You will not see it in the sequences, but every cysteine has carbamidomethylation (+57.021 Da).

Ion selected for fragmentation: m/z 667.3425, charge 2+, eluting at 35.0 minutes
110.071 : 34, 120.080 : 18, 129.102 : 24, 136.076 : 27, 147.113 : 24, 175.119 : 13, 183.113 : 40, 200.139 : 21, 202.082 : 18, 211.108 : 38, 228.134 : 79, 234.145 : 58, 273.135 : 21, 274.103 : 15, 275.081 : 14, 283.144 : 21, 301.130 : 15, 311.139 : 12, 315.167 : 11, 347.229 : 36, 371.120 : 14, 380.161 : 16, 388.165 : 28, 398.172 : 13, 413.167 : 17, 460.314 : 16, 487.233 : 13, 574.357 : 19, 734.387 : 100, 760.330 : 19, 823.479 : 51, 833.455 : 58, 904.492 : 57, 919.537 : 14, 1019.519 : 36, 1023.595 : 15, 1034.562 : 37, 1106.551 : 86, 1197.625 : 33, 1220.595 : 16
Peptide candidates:
- LNSDAVCNIISK (0.99)
Modified residues: only the fixed ones
Formula: C55H96N16O20S
Theoretical neutral mass: 1332.6708 Da
Explained intensity: 67%
Bond coverage: 11 of 11
Neutral mass: 1332.670 Da
Order not shown by the fragments: none
What each peak is: 147.113 is y1, 234.145 is y2, 347.229 is y3, 460.314 is y4, 574.357 is y5, 734.387 is y6, 833.455 is y7, 904.492 is y8, 1019.519 is y9, 1106.551 is y10, 1220.595 is y11, 228.134 is b2, 315.167 is b3, 760.330 is b7, 129.102 is y1-H2O, 211.108 is b2-NH3, 413.167 is b4-NH3, 200.139 is a2, 202.082 is internal NS, 274.103 is internal SDA, 275.081 is internal CN, 388.165 is internal CNI, 487.233 is internal VCNI

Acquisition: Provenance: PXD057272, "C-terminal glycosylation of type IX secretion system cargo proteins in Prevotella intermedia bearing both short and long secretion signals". Derived from Prevotella intermedia ATCC 25611 = DSM 20706. Conditions of this sample: strain: ATCC 25611; medium: brain-heart infusion and tryptic soy broth with hemin, vitamin K and cysteine; time: 24 h growth. The digest was prepared with trypsin. Spectrometer: Orbitrap Fusion Lumos.